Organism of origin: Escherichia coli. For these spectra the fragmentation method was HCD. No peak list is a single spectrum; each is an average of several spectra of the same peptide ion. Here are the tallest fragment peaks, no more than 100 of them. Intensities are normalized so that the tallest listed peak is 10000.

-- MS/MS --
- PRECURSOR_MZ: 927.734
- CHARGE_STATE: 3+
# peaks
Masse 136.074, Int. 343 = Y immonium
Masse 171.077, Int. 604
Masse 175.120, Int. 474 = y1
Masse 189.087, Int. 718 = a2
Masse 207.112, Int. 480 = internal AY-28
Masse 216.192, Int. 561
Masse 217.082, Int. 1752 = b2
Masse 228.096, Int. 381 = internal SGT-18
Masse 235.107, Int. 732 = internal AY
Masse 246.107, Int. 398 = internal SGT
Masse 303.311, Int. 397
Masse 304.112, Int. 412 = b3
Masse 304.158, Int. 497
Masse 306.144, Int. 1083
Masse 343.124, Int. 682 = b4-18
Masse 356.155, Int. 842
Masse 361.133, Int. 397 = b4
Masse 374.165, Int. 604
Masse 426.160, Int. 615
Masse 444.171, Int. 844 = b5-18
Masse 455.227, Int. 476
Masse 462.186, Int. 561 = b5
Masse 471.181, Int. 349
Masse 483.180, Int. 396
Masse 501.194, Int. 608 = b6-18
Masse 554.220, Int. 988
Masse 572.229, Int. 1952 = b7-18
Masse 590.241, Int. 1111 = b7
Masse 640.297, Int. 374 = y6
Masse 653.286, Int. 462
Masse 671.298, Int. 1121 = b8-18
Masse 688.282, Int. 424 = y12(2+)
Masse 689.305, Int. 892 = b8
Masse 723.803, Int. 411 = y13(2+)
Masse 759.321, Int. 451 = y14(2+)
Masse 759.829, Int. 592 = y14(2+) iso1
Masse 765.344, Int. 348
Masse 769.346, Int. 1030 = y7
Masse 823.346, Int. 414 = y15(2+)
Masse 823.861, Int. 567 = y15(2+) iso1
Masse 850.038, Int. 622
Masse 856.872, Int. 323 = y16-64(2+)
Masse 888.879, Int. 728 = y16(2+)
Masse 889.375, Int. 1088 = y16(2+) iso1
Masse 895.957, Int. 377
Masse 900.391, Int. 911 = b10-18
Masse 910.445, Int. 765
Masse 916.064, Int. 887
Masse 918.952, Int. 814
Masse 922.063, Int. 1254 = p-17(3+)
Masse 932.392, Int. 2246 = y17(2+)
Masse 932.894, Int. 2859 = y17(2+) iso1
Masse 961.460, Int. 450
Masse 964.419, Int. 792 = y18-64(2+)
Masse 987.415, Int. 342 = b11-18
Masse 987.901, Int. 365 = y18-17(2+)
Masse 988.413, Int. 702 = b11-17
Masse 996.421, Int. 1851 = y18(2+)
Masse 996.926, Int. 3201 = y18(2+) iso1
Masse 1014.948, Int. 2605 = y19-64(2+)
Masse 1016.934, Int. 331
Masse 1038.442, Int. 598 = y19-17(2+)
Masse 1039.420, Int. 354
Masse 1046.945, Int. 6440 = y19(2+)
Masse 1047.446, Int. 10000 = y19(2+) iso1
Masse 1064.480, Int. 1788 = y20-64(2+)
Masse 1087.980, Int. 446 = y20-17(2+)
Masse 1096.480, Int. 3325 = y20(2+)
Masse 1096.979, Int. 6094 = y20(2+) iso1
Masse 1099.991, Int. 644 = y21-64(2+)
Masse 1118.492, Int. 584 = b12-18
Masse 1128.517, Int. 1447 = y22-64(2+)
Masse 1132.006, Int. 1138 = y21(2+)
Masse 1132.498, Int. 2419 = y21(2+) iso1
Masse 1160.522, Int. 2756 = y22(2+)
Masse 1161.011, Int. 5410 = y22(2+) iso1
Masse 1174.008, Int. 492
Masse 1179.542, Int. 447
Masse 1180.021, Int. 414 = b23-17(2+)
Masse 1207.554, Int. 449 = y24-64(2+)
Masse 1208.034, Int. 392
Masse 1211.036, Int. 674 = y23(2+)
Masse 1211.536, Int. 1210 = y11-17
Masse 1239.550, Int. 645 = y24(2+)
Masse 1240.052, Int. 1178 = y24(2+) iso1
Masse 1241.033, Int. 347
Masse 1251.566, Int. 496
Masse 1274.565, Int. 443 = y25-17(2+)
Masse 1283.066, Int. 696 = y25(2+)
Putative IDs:
1. TDSGTGAVTQSMQAAM[Oxidation]MRGDEAYSGSR (confidence 50%)
2. TDSGTGAVTQSMQAAMM[Oxidation]RGDEAYSGSR (confidence 50%)
Too few site-determining ions to place the modification firmly.
Source protein: Tryptophanase (tnaA, P0A853)
Position in protein: 52-78
Organism: Escherichia coli